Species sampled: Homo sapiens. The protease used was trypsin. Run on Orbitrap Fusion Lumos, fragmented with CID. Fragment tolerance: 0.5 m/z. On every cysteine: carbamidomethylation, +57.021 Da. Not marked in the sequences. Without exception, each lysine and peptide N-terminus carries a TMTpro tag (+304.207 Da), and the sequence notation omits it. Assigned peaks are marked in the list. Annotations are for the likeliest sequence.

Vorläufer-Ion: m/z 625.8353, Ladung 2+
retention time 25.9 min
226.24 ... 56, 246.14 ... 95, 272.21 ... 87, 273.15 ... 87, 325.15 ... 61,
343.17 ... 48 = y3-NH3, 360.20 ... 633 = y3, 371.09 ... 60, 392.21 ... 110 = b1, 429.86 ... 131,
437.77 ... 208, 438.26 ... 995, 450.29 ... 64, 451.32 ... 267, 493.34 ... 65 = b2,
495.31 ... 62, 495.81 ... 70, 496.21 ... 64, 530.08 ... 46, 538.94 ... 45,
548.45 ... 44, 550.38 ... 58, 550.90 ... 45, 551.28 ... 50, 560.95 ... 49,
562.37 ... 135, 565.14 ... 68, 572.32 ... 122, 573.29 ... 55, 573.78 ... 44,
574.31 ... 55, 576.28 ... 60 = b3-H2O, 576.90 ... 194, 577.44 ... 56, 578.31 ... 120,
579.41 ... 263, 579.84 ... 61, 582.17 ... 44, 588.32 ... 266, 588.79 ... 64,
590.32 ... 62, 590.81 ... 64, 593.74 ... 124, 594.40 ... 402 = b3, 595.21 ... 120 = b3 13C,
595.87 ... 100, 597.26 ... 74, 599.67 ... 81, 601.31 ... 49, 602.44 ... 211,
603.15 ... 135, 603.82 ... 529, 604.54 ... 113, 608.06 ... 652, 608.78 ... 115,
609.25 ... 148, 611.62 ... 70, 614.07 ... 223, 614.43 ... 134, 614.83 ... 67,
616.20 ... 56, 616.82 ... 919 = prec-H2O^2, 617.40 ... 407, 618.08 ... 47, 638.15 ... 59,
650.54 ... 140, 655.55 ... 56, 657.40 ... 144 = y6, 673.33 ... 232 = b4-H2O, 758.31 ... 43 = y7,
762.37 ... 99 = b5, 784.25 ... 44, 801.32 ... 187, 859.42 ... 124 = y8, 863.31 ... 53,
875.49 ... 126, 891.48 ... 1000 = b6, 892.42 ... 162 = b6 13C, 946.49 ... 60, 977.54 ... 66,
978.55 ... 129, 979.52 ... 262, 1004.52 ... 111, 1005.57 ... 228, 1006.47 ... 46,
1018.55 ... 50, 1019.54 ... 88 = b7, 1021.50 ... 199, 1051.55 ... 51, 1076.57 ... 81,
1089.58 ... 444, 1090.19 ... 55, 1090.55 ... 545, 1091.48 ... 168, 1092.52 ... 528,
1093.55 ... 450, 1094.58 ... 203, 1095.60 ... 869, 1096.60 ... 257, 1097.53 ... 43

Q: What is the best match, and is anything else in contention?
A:
1. STTPAEQRG: 99%

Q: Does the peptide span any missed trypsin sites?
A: Yes; the enzyme missed 1, after R8.